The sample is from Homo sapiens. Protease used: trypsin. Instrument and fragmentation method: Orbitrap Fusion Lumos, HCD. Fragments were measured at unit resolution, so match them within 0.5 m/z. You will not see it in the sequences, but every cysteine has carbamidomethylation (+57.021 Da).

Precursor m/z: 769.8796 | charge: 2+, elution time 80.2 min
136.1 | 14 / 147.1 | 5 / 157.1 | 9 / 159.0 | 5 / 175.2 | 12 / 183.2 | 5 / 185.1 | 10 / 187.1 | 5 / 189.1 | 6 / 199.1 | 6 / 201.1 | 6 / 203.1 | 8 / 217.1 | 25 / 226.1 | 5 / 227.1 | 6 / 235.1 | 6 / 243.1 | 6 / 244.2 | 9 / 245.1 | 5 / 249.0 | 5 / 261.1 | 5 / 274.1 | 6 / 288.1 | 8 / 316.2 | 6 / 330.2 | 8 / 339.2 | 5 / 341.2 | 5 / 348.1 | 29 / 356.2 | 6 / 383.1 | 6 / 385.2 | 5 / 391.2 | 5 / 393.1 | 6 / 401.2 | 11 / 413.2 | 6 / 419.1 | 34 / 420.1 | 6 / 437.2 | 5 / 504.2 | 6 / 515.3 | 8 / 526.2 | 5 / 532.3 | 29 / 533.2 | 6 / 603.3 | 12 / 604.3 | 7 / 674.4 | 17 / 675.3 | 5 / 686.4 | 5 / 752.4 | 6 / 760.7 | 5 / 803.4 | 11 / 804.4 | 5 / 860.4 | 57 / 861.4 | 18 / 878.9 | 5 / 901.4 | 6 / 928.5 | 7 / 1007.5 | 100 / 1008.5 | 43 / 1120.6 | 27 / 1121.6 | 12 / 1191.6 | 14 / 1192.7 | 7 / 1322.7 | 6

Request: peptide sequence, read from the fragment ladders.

Precursor at m/z 769.8796 and 2+, hence neutral mass 1537.745 Da.

y series | from C-terminus | start H2O + H+ (19.018):
y1 175.2: +156.2 = R
y2 288.1: +112.9 = L/I
y? 603.3: +315.2 = a mass that would fit E + W
y? 674.4: +71.1 = A
y? 803.4: +129.0 = E
y? 860.4: +57.0 = G
y? 1007.5: +147.1 = F
y? 1120.6: +113.1 = L/I
y? 1191.6: +71.0 = A
y? 1322.7: +131.1 = M
Final y -> MH+: 216.1 = a mass that would fit D + T, or E + S

Beginning at a proton (1.007), read the b ions from the N-terminus:
b2 217.1: +216.1 = a mass that would fit D + T, or E + S
b3 348.1: +131.0 = M
b4 419.1: +71.0 = A

Partial sequence: [216.1 Da]MALFGEA[315.2 Da]LR. Mass does not tell L from I, so L stands for either.

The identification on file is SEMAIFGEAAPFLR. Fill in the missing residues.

216.1 = SE (calculated 216.075)
315.2 = APF (calculated 315.158)
The whole peptide comes to 1537.760 Da, against 1537.745 measured.

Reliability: fairly high
What each peak is: {"175.2": "y1", "288.1": "y2", "603.3": "y5", "674.4": "y6", "803.4": "y7", "860.4": "y8", "1007.5": "y9", "1120.6": "y10", "1191.6": "y11", "1322.7": "y12", "217.1": "b2", "348.1": "b3", "419.1": "b4", "157.1": "y1-H2O", "515.3": "y4-NH3", "199.1": "b2-H2O", "330.2": "b3-H2O", "401.2": "b4-H2O", "189.1": "a2", "391.2": "a4", "532.3": "b5 or y4", "420.1": "b4 iso1", "675.3": "y6 iso1", "804.4": "y7 iso1", "861.4": "y8 iso1", "1008.5": "y9 iso1", "1121.6": "y10 iso1", "1192.7": "y11 iso1"}